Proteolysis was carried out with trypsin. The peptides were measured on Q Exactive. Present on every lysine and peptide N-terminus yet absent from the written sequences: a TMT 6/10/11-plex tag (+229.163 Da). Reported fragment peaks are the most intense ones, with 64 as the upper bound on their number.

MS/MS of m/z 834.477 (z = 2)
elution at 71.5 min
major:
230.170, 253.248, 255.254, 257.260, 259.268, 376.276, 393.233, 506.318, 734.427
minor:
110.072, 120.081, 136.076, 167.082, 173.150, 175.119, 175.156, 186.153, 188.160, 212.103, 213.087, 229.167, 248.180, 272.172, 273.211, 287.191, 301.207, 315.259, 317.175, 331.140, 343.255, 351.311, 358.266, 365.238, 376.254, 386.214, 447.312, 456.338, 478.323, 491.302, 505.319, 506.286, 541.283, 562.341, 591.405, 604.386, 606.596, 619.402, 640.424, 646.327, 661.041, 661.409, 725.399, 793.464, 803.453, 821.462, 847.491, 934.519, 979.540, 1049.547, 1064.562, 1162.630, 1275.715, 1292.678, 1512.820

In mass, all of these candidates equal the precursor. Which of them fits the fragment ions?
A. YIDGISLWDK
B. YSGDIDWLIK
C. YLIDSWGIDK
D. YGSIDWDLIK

C - YLIDSWGIDK.

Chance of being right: 99%
Fragment annotation: y1 at 376.276 | y2 at 491.302 | y3 at 604.386 | y4 at 661.409 | y5 at 847.491 | y6 at 934.519 | y7 at 1049.547 | y8 at 1162.630 | y9 at 1275.715 | b1 at 393.233 | b2 at 506.318 | b3 at 619.402 | b4 at 734.427 | b5 at 821.462 | b7 at 1064.562 | b9 at 1292.678 | y1-H2O at 358.266 | b5-H2O at 803.453 | a1 at 365.238 | a2 at 478.323 | a3 at 591.405 | a5 at 793.464 | SWG internal at 331.140 | immonium Y at 136.076 | intact tag at 230.170